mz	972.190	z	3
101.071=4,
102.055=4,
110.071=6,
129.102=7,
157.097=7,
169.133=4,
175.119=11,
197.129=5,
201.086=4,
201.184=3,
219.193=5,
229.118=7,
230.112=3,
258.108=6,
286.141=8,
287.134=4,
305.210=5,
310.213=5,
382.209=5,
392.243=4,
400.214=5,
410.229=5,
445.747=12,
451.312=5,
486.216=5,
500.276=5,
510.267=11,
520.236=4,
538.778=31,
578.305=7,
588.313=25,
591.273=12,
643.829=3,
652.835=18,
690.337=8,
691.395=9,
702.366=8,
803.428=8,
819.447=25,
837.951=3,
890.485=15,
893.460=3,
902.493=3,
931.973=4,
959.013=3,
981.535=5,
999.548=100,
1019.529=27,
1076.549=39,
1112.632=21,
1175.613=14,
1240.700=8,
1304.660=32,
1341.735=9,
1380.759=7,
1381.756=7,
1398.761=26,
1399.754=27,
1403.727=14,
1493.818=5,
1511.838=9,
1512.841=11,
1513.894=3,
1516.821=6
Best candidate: (+304.21)-SGELQAEGVEVLGTQIPVIVATEDR
Probability: 0.99
Bond coverage: 21 of 24
Protein's organism: Phaeodactylum tricornutum
Precursor neutral mass: 2913.548 Da
Peak annotations:
m/z 101.07: imm Q
m/z 102.06: imm E
m/z 129.10: int. GV-CO
m/z 157.10: int. GV
m/z 169.13: int. PV-CO
m/z 175.12: y1
m/z 197.13: int. PV
m/z 201.09: int. AE
m/z 229.12: int. VE
m/z 230.11: int. TQ
m/z 258.11: int. AEG
m/z 286.14: int. EGV
m/z 287.13: y5-H2O++
m/z 305.21: tag ion
m/z 310.21: int. IPV
m/z 392.24: b1
m/z 500.28: y9++
m/z 520.24: y4
m/z 578.31: b3
m/z 591.27: y5
m/z 690.34: y6
m/z 691.40: b4
m/z 803.43: y7
m/z 819.45: b5
m/z 890.49: b6
m/z 902.49: y8
m/z 981.54: y9-H2O
m/z 999.55: y9
m/z 1019.53: b7
m/z 1076.55: b8
m/z 1112.63: y10
m/z 1175.61: b9
m/z 1240.70: y11
m/z 1304.66: b10
m/z 1341.74: y12
m/z 1380.76: y13-H2O
m/z 1381.76: y13-H2O 13C
m/z 1398.76: y13
m/z 1399.75: y13 13C
m/z 1403.73: b11
m/z 1493.82: y14-H2O
m/z 1511.84: y14
m/z 1512.84: y14 13C
m/z 1516.82: b12

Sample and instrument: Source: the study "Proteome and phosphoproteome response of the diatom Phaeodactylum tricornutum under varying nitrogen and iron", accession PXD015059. The sample under study is from Phaeodactylum tricornutum. Trypsin digestion, iTRAQ 8-plex labelling, fractionation, IMAC phosphopeptide enrichment for phospho runs, LC-MS/MS on LTQ Orbitrap Velos or Velos Pro. Recorded for this sample: material: cells. Digestion of the proteins employed trypsin. Spectrometer: LTQ Orbitrap Velos.